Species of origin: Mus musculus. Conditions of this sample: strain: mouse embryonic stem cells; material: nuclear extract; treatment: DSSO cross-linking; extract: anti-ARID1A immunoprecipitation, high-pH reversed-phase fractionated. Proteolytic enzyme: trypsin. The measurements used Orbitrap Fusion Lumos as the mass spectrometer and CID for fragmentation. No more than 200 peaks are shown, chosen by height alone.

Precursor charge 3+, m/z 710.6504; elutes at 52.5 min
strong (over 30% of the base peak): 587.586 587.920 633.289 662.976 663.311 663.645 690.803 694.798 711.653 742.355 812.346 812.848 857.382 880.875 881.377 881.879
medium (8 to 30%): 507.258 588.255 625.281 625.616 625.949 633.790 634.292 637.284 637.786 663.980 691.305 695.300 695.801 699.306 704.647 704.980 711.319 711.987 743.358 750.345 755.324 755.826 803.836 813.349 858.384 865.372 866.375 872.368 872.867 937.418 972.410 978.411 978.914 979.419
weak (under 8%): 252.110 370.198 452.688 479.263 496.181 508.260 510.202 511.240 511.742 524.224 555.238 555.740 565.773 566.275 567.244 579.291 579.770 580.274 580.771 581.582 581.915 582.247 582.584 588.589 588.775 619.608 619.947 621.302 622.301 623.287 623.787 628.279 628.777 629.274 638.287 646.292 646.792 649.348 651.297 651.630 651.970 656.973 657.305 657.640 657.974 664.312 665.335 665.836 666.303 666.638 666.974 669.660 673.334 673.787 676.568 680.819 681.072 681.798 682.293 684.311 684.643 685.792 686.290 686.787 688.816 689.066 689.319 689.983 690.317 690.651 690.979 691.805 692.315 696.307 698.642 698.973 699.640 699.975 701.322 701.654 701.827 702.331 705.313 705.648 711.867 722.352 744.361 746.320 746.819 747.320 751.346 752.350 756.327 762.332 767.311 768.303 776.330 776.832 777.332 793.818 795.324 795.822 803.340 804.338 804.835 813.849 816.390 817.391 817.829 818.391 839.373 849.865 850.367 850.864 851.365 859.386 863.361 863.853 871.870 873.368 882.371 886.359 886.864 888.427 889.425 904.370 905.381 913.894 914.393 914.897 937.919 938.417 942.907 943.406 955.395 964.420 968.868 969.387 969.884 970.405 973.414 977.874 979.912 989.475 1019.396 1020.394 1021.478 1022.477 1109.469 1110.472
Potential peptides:
1) [Formyl]-DLLHNEDRHDDYFQER: good, 85%
2) something unlisted: speculative, 15%
Modifications: formylation on the N-terminus
Monoisotopic mass: 2128.9199 Da
Share of listed intensity explained: 81%
Protein's organism: Mus musculus
Measured neutral mass: 2128.929 Da
Order not shown by the fragments: none
What each peak is: 579.29 y4, 742.36 y5, 857.38 y6, 972.41 y7, 1109.47 y8, 555.24 y8++, 633.29 y9++, 690.80 y10++, 755.32 y11++, 812.35 y12++, 880.88 y13++, 587.59 y13+++, 937.42 y14++, 625.28 y14+++, 662.98 y15+++, 370.20 b3, 507.26 b4, 621.30 b5, 750.35 b6, 865.37 b7, 1021.48 b8, 511.24 b8++, 579.77 b9++, 637.28 b10++, 694.80 b11++, 776.33 b12++, 849.87 b13++, 913.89 b14++, 978.41 b15++, 839.37 y6-H2O, 681.80 y10-H2O++, 746.32 y11-H2O++, 803.34 y12-H2O++, 803.84 y12-NH3++, 871.87 y13-H2O++, 872.37 y13-NH3++, 628.28 b10-H2O++, 685.79 b11-H2O++, 686.29 b11-NH3++, 479.26 a4, 722.35 a6, 704.65 parent-H2O+++, 252.11 internal HN, 496.18 internal HNED, 524.22 internal DRHD, 508.26 b4 isotope, 511.74 b8++ isotope, 555.74 y8++ isotope, 580.27 b9++ isotope, 580.77 b9++ 2nd isotope, 587.92 y13+++ isotope, 588.26 y13+++ 2nd isotope, 588.59 y13+++ 3rd isotope, 622.30 b5 isotope, 625.62 y14+++ isotope, 625.95 y14+++ 2nd isotope, 628.78 b10-H2O++ isotope, 629.27 b10-H2O++ 2nd isotope, 633.79 y9++ isotope, 634.29 y9++ 2nd isotope, 637.79 b10++ isotope, 638.29 b10++ 2nd isotope, 663.31 y15+++ isotope, 663.65 y15+++ 2nd isotope, 663.98 y15+++ 3rd isotope, 686.79 b11-NH3++ isotope, 691.31 y10++ isotope, 691.81 y10++ 2nd isotope, 695.30 b11++ isotope, 695.80 b11++ 2nd isotope, 696.31 b11++ 3rd isotope, 704.98 parent-H2O+++ isotope, 705.31 parent-H2O+++ 2nd isotope, 705.65 parent-H2O+++ 3rd isotope, 743.36 y5 isotope, 744.36 y5 2nd isotope, 746.82 y11-H2O++ isotope, 747.32 y11-H2O++ 2nd isotope, 751.35 b6 isotope, 752.35 b6 2nd isotope, 755.83 y11++ isotope, 756.33 y11++ 2nd isotope, 776.83 b12++ isotope, 777.33 b12++ 2nd isotope, 804.34 y12-NH3++ isotope, 804.84 y12-NH3++ 2nd isotope, 812.85 y12++ isotope, 813.35 y12++ 2nd isotope, 813.85 y12++ 3rd isotope, 850.37 b13++ isotope, 850.86 b13++ 2nd isotope, 851.37 b13++ 3rd isotope, 858.38 y6 isotope, 859.39 y6 2nd isotope, 866.38 b7 isotope, 872.87 y13-NH3++ isotope, 873.37 y13-NH3++ 2nd isotope, 881.38 y13++ isotope, 881.88 y13++ 2nd isotope, 914.39 b14++ isotope, 914.90 b14++ 2nd isotope, 937.92 y14++ isotope, 938.42 y14++ 2nd isotope, 973.41 y7 isotope, 978.91 b15++ isotope, 979.42 b15++ 2nd isotope, 979.91 b15++ 3rd isotope, 1022.48 b8 isotope, 1110.47 y8 isotope